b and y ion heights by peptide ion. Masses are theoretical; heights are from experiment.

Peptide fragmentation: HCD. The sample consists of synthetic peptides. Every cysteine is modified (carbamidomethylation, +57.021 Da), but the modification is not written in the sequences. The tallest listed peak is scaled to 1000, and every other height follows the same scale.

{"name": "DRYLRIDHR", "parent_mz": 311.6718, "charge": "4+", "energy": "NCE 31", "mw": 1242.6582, "mz": [156.593,175.119,272.135,312.178,324.851,348.699,352.696,357.189,376.884,405.241,409.238,427.205,435.199,466.751,540.289,548.283], "intensity": [230,660,350,1000,40,100,320,40,60,140,110,100,160,230,40,70], "annotation": ["y(2)^2+","y(1)","b(2)","y(2)","y(7)^3+","y(5)^2+","b(5)^2+","b(8)^3+","y(8)^3+","y(6)^2+","b(6)^2+","y(3)","b(3)","b(7)^2+","y(4)","b(4)"]}

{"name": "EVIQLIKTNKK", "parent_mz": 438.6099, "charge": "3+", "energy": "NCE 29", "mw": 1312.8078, "mz": [147.113,229.118,275.208,309.700,366.242,389.251,422.784,486.814,490.298,543.356,584.358,592.890,618.393,731.477,844.561,972.620], "intensity": [157,48,24,120,181,36,566,916,193,1000,24,48,205,145,157,12], "annotation": ["y(1)","b(2)","y(2)","y(5)^2+","y(6)^2+","y(3)","y(7)^2+","y(8)^2+","y(4)","y(9)^2+","b(10)^2+","y(10)^2+","y(5)","y(6)","y(7)","y(8)"]}

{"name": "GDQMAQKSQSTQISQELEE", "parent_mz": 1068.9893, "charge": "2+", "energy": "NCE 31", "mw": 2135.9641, "mz": [148.060,173.056,277.103,301.114,390.187,432.155,503.192,519.230,581.761,631.250,645.791,647.288,702.333,734.320,745.849,759.345,809.878,846.377,847.404,874.399,974.436,975.463,1061.468,1162.516,1290.574,1291.601,1403.658,1490.690,1506.728,1618.749], "intensity": [186,140,407,1000,395,384,640,326,70,477,186,186,233,279,128,209,81,419,291,384,546,326,314,221,395,279,582,151,116,81], "annotation": ["y(1)","b(2)","y(2)","b(3)","y(3)","b(4)","b(5)","y(4)","b(11)^2+","b(6)","b(12)^2+","y(5)","b(13)^2+","y(6)","b(14)^2+","b(7)","b(15)^2+","b(8)","y(7)","b(16)^2+","b(9)","y(8)","b(10)","b(11)","b(12)","y(11)","b(13)","b(14)","y(13)","b(15)"]}

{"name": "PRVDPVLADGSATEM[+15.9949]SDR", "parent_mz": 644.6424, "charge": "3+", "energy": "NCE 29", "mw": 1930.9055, "mz": [175.119,283.158,290.146,332.692,377.178,377.655,389.235,413.174,424.753,468.257,482.267,510.777,524.213,554.293,653.256,664.378,754.304,777.462,825.341,912.373,917.934,963.526,969.394,1084.421,1155.458,1178.616,1268.542], "intensity": [187,93,40,107,80,67,267,27,93,280,107,80,133,40,240,1000,520,413,280,93,27,93,187,227,120,40,27], "annotation": ["y(1)","b(5)^2+","y(2)","b(6)^2+","y(3)","y(6)^2+","b(7)^2+","y(7)^2+","b(8)^2+","b(4)","b(9)^2+","b(10)^2+","y(4)","b(11)^2+","y(5)","b(6)","y(6)","b(7)","y(7)","y(8)","y(17)^2+","b(9)","y(9)","y(10)","y(11)","b(12)","y(12)"]}

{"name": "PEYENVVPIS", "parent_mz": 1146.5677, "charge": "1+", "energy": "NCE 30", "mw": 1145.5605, "mz": [227.103,316.187,390.166,415.255,519.209,633.251,732.320,831.388,928.441], "intensity": [270,110,310,50,440,520,1000,220,30], "annotation": ["b(2)","y(3)","b(3)","y(4)","b(4)","b(5)","b(6)","b(7)","b(8)"]}